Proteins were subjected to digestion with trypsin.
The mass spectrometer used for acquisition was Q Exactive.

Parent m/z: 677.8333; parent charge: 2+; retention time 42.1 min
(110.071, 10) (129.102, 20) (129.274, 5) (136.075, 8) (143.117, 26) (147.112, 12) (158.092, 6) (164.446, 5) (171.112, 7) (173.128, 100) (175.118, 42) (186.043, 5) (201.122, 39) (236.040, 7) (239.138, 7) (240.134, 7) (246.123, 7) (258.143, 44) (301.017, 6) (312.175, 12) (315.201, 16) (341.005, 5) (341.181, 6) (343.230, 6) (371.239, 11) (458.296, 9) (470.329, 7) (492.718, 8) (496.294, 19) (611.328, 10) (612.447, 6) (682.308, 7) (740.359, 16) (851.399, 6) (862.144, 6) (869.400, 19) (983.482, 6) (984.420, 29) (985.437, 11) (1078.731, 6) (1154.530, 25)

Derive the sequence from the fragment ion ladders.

Converting the precursor at m/z 677.8333 (2+) to neutral mass gives 1353.652 Da.

Starting from water plus a proton (19.018), the y series reads from the C-terminus:
y1 175.118: +156.100 = R
y2 312.175: +137.057 = H
y4 496.294: +184.119 = tentatively A + L/I, order unknown
y5 611.328: +115.034 = D
y6 740.359: +129.031 = E
y7 869.400: +129.041 = E
y8 984.420: +115.020 = D
y10 1154.530: +170.110 = tentatively A + V, or G + L/I, order unknown
Taking the last y ion from MH+ leaves 200.13 = tentatively L/I + S, or T + V, order unknown

b series (read from the N-terminus; start 1.007, a proton):
b2 201.122: +200.115 = tentatively L/I + S, or T + V, order unknown
b3 258.143: +57.021 = G

From b 258.143, y 984.420 and the neutral mass: 113.10 = L/I

These singly charged ions give only part of the sequence: {200.115}GLDEED{184.119}HR. Each L may be isoleucine.

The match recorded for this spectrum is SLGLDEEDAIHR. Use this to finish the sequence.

200.115: SL, 200.116 by calculation
184.119: AI, 184.121 by calculation
Peptide mass: 1353.652 Da (calculated).

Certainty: 0.99
Ions assigned: 110.071: immonium H, 143.117: internal LG-CO, 158.092: y1-NH3, 171.112: internal LG, 173.128: a2, 175.118: y1, 201.122: b2, 240.134: b3-H2O, 258.143: b3, 312.175: y2, 492.718: y8²⁺, 496.294: y4, 611.328: y5, 740.359: y6, 851.399: y7-H2O, 869.400: y7, 984.420: y8, 1154.530: y10